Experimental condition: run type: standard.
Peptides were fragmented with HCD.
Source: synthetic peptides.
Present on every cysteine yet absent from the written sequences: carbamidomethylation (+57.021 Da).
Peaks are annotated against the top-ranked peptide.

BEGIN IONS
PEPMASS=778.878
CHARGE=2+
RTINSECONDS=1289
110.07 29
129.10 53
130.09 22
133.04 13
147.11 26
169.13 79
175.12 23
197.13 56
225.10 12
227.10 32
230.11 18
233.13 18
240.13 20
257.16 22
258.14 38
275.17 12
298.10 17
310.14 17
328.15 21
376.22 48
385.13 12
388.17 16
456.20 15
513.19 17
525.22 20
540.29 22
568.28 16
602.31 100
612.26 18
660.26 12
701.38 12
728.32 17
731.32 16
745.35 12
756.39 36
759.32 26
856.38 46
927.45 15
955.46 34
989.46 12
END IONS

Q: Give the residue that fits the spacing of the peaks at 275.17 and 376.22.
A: Measured gap 101.05 versus residue mass 101.05: a match to threonine (T).

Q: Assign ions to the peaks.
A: y1 = 147.11, y2 = 275.17, y3 = 376.22, y5 = 602.31, y6 = 701.38, y8 = 989.46, b2 = 197.13, b5 = 568.28, b6 = 728.32, b7 = 856.38, b8 = 955.46, y1-H2O = 129.10, y1-NH3 = 130.09, y2-H2O = 257.16, y2-NH3 = 258.14, a2 = 169.13, a5 = 540.29, a8 = 927.45, int(SH) = 225.10, int(PE) = 227.10, int(TQ) = 230.11, int(HC) = 298.10, int(PET-H2O) = 310.14, int(PET) = 328.15, int(SHC) = 385.13, int(CQV) = 388.17, int(PETQ) = 456.20, int(SHCQ) = 513.19, int(HCQV) = 525.22, imm. H = 110.07, imm. C(cam) = 133.04

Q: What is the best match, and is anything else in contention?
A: PVFSHCQVPETQK
Estimated confidence: 99%

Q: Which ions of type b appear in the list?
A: b2, b5, b6, b7 and b8.

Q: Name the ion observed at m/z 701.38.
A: The peak at m/z 701.38 belongs to y6, i.e. the last 6 residues (VPETQK), charge 1+.

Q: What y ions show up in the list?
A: y1, y2, y3, y5, y6 and y8.

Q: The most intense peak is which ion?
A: m/z 602.31, ion y5, the last 5 residues (PETQK), charge 1+.